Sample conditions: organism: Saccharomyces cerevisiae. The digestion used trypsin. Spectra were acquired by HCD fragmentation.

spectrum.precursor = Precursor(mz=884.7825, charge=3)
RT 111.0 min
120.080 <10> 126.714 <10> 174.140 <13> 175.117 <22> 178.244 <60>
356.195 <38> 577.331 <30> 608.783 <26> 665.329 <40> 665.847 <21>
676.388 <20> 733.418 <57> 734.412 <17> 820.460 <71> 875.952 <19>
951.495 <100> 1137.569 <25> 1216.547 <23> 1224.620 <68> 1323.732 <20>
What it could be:
- LNQPSYGDLNNLVSSVMSGVTTSLR - 90%
Formula: C112H186N32O40S; Calculated monoisotopic mass: 2651.3225 Da; Mass error: +1.2 ppm; Share of listed intensity explained: 62%; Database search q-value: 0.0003; Measured neutral mass: 2651.326 Da; Stretches of unproven order: L1-Q3, P4-N11, L12-V13, S14-V16, T21-L24
Explained peaks:
120.080 <10>[unknown] 126.714 <10>[unknown] 174.140 <13>[unknown] 175.117 <22>[y1] 178.244 <60>[unknown]
356.195 <38>[b3] 577.331 <30>[y5] 608.783 <26>[unknown] 665.329 <40>[unknown] 665.847 <21>[unknown]
676.388 <20>[y6] 733.418 <57>[y7] 734.412 <17>[unknown] 820.460 <71>[y8] 875.952 <19>[unknown]
951.495 <100>[y9] 1137.569 <25>[unknown] 1216.547 <23>[b11] 1224.620 <68>[y12] 1323.732 <20>[unknown]